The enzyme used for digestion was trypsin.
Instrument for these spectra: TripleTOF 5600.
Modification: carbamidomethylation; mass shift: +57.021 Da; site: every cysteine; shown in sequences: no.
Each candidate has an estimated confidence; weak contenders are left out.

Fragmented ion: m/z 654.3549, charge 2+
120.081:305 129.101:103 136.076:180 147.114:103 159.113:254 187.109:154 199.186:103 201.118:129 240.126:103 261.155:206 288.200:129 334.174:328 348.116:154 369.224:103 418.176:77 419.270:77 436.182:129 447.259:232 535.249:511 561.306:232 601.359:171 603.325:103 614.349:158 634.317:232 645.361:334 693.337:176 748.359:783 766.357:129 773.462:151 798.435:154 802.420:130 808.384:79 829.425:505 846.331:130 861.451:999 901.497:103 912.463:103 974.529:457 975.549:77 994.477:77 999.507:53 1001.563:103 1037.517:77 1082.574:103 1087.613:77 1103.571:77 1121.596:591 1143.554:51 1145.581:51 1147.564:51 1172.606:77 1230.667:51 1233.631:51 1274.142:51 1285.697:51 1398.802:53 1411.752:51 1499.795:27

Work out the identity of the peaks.
120.08 (imm F) | 129.10 (y_1-H2O) | 147.11 (y_1) | 159.11 (a_2) | 187.11 (b_2) | 334.17 (b_3) | 418.18 (y_3-H2O) | 436.18 (y_3) | 447.26 (b_4) | 535.25 (y_4) | 561.31 (y_9++) | 634.32 (y_5) | 645.36 (parent-H2O++) | 748.36 (y_6) | 773.46 (b_7) | 861.45 (y_7) | 974.53 (y_8) | 1103.57 (y_9-H2O) | 1121.60 (y_9)

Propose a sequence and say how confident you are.
1. SVFLLNVVCEK [confident, 99%]

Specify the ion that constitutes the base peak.
At m/z 861.451 the ion is y_7, which denotes the last 7 residues (LNVVCEK), charge 1+.

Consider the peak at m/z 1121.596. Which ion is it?
The ion at m/z 1121.596 is y_9, corresponding to the last 9 residues (FLLNVVCEK), charge 1+.